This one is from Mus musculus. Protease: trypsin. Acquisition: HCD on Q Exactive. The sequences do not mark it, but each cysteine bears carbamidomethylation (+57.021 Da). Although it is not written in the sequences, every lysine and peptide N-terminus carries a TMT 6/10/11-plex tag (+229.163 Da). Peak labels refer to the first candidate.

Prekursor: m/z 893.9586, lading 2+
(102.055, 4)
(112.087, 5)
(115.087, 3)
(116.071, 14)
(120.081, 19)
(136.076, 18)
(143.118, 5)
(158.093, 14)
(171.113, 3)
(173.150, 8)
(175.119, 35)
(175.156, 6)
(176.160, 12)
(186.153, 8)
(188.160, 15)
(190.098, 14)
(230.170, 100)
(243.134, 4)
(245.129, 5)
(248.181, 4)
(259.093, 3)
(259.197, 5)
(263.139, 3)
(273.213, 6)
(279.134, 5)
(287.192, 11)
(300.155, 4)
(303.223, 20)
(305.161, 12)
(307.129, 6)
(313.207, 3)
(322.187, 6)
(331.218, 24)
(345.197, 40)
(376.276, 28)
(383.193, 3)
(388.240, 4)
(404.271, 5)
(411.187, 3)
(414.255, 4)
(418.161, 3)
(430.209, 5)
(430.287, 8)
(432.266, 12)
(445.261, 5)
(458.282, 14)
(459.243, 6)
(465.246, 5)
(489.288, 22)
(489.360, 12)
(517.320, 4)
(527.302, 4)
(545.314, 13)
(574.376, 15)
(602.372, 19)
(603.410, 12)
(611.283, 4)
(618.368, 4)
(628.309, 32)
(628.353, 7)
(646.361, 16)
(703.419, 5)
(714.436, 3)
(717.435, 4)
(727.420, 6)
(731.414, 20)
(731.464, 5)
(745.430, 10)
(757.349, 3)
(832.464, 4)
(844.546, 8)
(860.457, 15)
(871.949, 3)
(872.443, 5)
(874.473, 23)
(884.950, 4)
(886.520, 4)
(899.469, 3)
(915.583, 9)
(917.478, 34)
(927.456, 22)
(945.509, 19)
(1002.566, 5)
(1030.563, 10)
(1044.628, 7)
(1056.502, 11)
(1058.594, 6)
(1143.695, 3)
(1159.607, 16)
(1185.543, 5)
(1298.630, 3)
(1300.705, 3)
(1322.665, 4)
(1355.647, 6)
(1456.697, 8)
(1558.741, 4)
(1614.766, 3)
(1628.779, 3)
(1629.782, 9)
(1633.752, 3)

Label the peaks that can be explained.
{"175.119": "y(1) +R", "322.187": "y(2) +F", "465.246": "y(3) +E(me)", "628.309": "y(4) +Y", "757.349": "y(5) +E", "927.456": "y(7) +GI", "1056.502": "y(8) +E", "1185.543": "y(9) +E", "1298.630": "y(10) +L", "1355.647": "y(11) +G", "1456.697": "y(12) +T", "331.218": "b(1) +T", "432.266": "b(2) +T", "489.288": "b(3) +G", "602.372": "b(4) +L", "731.414": "b(5) +E", "860.457": "b(6) +E", "917.478": "b(7) +G", "1030.563": "b(8) +I", "1159.607": "b(9) +E", "1322.665": "b(10) +Y", "158.093": "y(1)-NH3", "305.161": "y(2)-NH3", "611.283": "y(4)-NH3", "414.255": "b(2)-H2O", "899.469": "b(7)-H2O", "303.223": "a(1)", "404.271": "a(2)", "574.376": "a(4)", "703.419": "a(5)", "832.464": "a(6)", "1002.566": "a(8)", "884.950": "parent-H2O++", "143.118": "internal-GL-CO", "171.113": "internal-GL", "243.134": "internal-LE", "259.093": "internal-EE", "279.134": "internal-YE(me)-CO", "300.155": "internal-GLE", "307.129": "internal-YE(me)", "102.055": "immonium E", "112.087": "immonium R-NH3", "120.081": "immonium F", "136.076": "immonium Y", "230.170": "tag ion"}

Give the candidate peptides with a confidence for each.
TTGLEEGIEYE(me)FR
Probability correct: 90%
Lower-ranked matches: none